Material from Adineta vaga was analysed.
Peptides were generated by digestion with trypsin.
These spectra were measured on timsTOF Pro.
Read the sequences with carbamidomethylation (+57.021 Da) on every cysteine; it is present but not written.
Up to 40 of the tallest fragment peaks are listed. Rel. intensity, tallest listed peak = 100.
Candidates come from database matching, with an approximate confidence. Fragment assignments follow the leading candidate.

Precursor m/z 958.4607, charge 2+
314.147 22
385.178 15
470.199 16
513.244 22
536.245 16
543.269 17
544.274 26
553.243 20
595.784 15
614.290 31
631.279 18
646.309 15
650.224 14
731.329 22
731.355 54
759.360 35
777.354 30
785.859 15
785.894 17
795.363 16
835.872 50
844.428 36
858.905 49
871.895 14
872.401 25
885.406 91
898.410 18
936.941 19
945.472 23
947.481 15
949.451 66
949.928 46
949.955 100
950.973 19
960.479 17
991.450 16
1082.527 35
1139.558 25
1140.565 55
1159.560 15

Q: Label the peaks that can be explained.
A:
543.269 → y4+
731.355 → y6+ +ST
844.428 → y7+ +I
945.472 → y8+ +T
1082.527 → y9+ +H
1139.558 → y10+ +G
759.360 → y13++ +NTY
858.905 → y15++ +AQ
513.244 → b5+
614.290 → b6+ +T
777.354 → b7+ +Y
835.872 → b15++
885.406 → b16++ +V
949.451 → p-H2O++
949.955 → p-NH3++
314.147 → int AQN

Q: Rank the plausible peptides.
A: AQAQNTYGHTISTCHVK, 99%

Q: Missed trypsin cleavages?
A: Zero missed sites.

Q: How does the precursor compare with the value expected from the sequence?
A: The theoretical value, m/z 958.4576, yields a relative error of +3.2 ppm.

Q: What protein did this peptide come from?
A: Uncharacterized protein (IZO911_LOCUS27891, A0A814VI71, Adineta steineri), residues 4598 to 4614; number of other genes with the same peptide: 7.